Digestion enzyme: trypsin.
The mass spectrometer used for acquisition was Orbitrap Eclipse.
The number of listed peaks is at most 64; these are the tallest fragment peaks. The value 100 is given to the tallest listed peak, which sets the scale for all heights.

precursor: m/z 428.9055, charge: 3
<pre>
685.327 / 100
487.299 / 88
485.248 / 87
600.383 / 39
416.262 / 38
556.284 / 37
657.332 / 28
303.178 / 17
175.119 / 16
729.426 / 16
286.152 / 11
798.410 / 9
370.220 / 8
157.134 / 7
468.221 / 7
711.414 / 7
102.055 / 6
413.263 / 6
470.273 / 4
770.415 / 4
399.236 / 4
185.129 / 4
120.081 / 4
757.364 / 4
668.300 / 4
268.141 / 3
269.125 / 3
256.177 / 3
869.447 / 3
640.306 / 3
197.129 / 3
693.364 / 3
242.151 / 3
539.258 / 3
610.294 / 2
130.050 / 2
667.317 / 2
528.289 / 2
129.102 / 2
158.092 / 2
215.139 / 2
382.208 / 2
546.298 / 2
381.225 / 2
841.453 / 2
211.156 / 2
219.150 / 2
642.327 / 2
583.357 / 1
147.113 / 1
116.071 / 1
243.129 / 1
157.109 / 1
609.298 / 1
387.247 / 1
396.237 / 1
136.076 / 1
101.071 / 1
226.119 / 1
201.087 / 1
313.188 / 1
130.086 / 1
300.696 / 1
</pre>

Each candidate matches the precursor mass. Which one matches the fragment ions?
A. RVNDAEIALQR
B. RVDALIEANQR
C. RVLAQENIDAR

RVNDAEIALQR, choice A. b and y ions that find a matching peak: 15 for A, 4 for B and 2 for C.

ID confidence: 0.99
Fragment assignments: 685.327 (b6) | 487.299 (y4) | 485.248 (b4) | 600.383 (y5) | 416.262 (y3) | 556.284 (b5) | 657.332 (a6) | 303.178 (y2) | 175.119 (y1) | 729.426 (y6) | 286.152 (y2-NH3) | 798.410 (b7) | 370.220 (b3) | 157.134 (internal-IA-CO) | 468.221 (b4-NH3) | 711.414 (y6-H2O) | 102.055 (imm E) | 470.273 (y4-NH3) | 770.415 (a7) | 399.236 (y3-NH3) | 185.129 (internal-IA) | 120.081 (b2-NH3(2+)) | 668.300 (b6-NH3) | 256.177 (b2) | 869.447 (b8) | 242.151 (internal-LQ) | 539.258 (b5-NH3) | 667.317 (b6-H2O) | 528.289 (a5) | 158.092 (y1-NH3) | 841.453 (a8) | 583.357 (y5-NH3) | 243.129 (b4(2+)) | 157.109 (y1-H2O) | 101.071 (imm Q) | 201.087 (internal-AE) | 313.188 (internal-ALQ) | 300.696 (y5(2+))